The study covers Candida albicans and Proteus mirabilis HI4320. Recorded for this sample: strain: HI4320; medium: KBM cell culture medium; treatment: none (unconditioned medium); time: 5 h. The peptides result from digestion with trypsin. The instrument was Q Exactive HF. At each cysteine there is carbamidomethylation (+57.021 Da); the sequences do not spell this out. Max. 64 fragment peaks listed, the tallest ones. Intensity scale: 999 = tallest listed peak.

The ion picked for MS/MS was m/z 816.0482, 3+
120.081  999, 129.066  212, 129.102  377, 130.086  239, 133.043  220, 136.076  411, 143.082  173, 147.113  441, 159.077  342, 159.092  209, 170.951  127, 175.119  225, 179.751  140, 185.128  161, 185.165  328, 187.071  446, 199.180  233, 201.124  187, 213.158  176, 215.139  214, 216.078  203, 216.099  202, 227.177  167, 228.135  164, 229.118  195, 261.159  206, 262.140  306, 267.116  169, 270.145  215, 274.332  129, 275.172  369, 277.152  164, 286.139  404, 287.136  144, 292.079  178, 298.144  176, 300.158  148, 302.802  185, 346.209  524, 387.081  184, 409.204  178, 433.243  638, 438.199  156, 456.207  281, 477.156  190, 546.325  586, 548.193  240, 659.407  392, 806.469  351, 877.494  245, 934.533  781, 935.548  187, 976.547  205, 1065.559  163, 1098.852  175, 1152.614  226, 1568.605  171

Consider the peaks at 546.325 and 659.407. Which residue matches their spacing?
A difference of 113.082 is observed; it matches leucine or isoleucine (L/I), residue mass 113.084.

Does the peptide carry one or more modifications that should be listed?
The answer is no.

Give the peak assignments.
147.11 (y1+ +K) | 275.17 (y3+ +GA) | 346.21 (y4+ +A) | 433.24 (y5+ +S) | 546.33 (y6+ +L) | 659.41 (y7+ +L) | 806.47 (y8+ +F) | 934.53 (y10+ +GA) | 1152.61 (y12+ +SM) | 187.07 (b2+ +AD) | 286.14 (b3+ +V) | 129.10 (y1-H2O+) | 130.09 (y1-NH3+) | 201.12 (y2-NH3+) | 456.21 (b5-H2O+) | 159.08 (a2+) | 129.07 (int(GA)) | 199.18 (int(LL-CO)) | 215.14 (int(TI)) | 216.10 (int(SAG)) | 227.18 (int(LL)) | 261.16 (int(FL)) | 287.14 (int(SAGA)) | 292.08 (int(CM)) | 477.16 (int(CMGQ)) | 120.08 (immonium F) | 133.04 (immonium C(cam))

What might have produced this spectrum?
ADVSTICMGQACSMGAFLLSAGAK - 0.99

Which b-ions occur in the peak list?
b2 and b3.

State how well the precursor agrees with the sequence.
The theoretical m/z is 816.0460, which gives an error of +2.7 ppm.